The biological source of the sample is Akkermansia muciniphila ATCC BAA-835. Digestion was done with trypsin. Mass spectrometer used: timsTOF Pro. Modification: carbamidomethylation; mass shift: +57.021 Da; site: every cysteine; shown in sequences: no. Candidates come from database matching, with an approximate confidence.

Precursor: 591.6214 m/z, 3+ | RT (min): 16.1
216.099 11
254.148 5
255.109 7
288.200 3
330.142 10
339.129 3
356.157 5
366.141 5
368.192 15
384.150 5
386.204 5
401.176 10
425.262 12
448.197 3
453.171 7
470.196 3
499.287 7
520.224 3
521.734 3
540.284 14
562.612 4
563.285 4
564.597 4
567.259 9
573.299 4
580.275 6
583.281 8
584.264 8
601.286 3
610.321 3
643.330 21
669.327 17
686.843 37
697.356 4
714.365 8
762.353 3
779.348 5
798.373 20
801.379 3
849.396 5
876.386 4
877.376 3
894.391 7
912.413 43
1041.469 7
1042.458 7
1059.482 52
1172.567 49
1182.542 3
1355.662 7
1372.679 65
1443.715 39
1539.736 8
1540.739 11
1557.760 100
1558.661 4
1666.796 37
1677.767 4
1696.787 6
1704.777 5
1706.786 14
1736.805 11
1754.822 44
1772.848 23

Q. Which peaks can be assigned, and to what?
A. 216.099 is b2+, 288.200 is y2+, 330.142 is b3+, 384.150 is b4-NH3+, 386.204 is internal NASI, 401.176 is b4+, 425.262 is y3+, 448.197 is y7-NH3++, 470.196 is b5-H2O+, 521.734 is y8-NH3++, 540.284 is y4+, 562.612 is y14+++, 573.299 is a6+, 583.281 is b6-H2O+, 584.264 is b6-NH3+, 601.286 is b6+, 643.330 is y10++, 669.327 is y5+, 686.843 is y11++, 697.356 is b7-NH3+, 714.365 is b7+, 798.373 is y6+, 894.391 is y7-H2O+, 912.413 is y7+, 1041.469 is y8-H2O+, 1042.458 is y8-NH3+, 1059.482 is y8+, 1172.567 is y9+, 1355.662 is y11-NH3+, 1372.679 is y11+, 1443.715 is y12+, 1539.736 is y13-H2O+, 1540.739 is y13-NH3+, 1557.760 is y13+, 1772.848 is precursor+

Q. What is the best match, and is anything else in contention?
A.
  SQNASILFNEEDHLR, probability 99%